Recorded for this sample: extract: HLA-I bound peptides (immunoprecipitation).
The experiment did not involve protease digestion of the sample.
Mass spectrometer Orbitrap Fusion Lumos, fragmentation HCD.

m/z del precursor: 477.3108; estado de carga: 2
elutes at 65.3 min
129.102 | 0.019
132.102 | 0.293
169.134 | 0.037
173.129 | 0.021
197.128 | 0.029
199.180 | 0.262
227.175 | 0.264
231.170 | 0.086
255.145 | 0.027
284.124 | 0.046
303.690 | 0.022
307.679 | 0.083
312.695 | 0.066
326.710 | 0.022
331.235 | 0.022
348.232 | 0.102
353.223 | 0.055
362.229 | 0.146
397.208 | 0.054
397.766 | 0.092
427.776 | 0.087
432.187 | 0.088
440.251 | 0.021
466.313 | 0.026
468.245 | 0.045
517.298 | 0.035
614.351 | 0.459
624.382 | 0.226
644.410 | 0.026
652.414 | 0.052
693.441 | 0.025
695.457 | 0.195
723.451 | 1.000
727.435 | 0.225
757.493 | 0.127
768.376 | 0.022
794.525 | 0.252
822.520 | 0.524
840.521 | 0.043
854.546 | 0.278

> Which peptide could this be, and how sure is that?
VPLRVSAVI, confident

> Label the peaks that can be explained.
723.45 b7, 822.52 b8, 132.10 y1, 854.55 y8, 794.53 a8, 624.38 internal PLRVSA, 695.46 a7, 362.23 b7++, 757.49 y7, 427.78 y8++, 231.17 y2, 353.22 b7-H2O++, 652.41 b6, 169.13 a2, 197.13 b2, 466.31 b4, 644.41 y6, 326.71 b6++

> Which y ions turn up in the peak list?
y1, y2, y6, y7 and y8.

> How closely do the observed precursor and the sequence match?
Computed m/z 477.3108, giving +0.1 ppm error.

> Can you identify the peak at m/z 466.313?
m/z 466.313 is b4: the first 4 residues (VPLR), charge 1+.

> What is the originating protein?
Rho GTPase-activating protein 31 (ARHGAP31, Q2M1Z3), residues 494 to 502.